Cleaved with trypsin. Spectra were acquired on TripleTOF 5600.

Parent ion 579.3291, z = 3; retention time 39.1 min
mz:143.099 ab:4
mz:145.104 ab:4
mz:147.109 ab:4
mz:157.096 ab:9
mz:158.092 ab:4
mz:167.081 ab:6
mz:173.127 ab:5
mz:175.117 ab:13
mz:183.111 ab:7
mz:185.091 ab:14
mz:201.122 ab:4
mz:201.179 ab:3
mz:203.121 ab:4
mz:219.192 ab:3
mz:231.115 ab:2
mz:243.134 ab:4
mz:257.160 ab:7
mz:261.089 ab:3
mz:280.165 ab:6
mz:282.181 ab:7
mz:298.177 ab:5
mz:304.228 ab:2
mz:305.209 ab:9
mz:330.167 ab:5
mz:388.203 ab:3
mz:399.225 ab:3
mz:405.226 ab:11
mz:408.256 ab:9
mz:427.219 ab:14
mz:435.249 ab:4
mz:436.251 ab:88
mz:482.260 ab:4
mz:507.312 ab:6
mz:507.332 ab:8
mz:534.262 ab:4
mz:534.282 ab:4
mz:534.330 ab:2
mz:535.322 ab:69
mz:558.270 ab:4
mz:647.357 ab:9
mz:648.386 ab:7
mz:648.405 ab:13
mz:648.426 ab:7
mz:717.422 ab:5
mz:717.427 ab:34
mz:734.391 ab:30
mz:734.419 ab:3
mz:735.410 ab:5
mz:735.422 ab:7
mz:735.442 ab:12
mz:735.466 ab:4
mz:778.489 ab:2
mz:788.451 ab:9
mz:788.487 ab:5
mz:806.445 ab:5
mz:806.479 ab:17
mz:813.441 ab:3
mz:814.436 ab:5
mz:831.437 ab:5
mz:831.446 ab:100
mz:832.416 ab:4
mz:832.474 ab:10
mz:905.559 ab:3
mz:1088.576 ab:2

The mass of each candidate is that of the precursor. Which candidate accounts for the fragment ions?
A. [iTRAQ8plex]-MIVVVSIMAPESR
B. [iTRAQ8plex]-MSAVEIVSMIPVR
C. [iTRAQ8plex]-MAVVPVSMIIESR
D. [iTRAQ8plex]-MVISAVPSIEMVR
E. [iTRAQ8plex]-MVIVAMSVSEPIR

D

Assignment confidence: almost certain, 99%
Peak labels: y1 at 175.117 | y3 at 405.226 | y3^2 at 203.121 | y4 at 534.262 | y5 at 647.357 | y6 at 734.391 | y7 at 831.437 | y10 at 1088.576 | b1 at 436.251 | b2 at 535.322 | b3 at 648.405 | b4 at 735.442 | b5 at 806.479 | b6 at 905.559 | y1-NH3 at 158.092 | y2-NH3 at 257.160 | y3-NH3 at 388.203 | y7-H2O at 813.441 | b4-H2O at 717.427 | b5-H2O at 788.451 | a1 at 408.256 | a2 at 507.332 | internal PS-CO at 157.096 | internal PS-H2O at 167.081 | internal IS-CO at 173.127 | internal IS-H2O at 183.111 | internal PS at 185.091 | internal IS at 201.122 | internal MV at 231.115 | internal IE at 243.134 | internal EM at 261.089 | internal PSI-H2O at 280.165 | internal PSI at 298.177 | internal SIE at 330.167 | internal PSIE at 427.219